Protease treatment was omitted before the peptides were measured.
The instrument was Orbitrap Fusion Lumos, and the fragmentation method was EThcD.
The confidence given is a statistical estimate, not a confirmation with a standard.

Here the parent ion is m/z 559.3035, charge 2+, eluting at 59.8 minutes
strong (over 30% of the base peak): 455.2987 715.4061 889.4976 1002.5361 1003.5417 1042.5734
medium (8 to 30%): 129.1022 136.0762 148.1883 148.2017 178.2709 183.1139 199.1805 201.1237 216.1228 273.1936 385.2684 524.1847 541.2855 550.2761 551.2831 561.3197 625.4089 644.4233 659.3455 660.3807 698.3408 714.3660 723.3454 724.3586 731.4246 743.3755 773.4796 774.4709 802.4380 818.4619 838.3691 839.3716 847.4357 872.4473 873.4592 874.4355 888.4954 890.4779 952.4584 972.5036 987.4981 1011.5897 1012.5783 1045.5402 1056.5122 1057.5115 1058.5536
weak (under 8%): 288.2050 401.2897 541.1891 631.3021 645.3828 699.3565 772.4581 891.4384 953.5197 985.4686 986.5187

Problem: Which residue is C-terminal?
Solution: Leucine or isoleucine, L/I.

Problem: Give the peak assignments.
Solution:
288.2050 → y2 +RL
401.2897 → y3 +L
561.3197 → y4 +C(+57.02)
660.3807 → y5 +V
731.4246 → y6 +A
818.4619 → y7 +S
889.4976 → y8 +A
385.2684 → z3 +LRL
715.4061 → z6 +AVC(+57.02)
802.4380 → z7 +S
873.4592 → z8 +A
986.5187 → b9
847.4357 → c8
1003.5417 → c9 +R
273.1936 → z2+H
1002.5361 → c9-H
201.1237 → a2

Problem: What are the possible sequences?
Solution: EVASAVC(+57.02)LRL
Estimated confidence: confident, 99%
Lower-ranked matches: nothing close

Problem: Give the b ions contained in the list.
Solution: b9.

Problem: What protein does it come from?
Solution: Dual E2 ubiquitin-conjugating enzyme/E3 ubiquitin-protein ligase BIRC6 (BIRC6, Q9NR09), residues 3273 to 3282.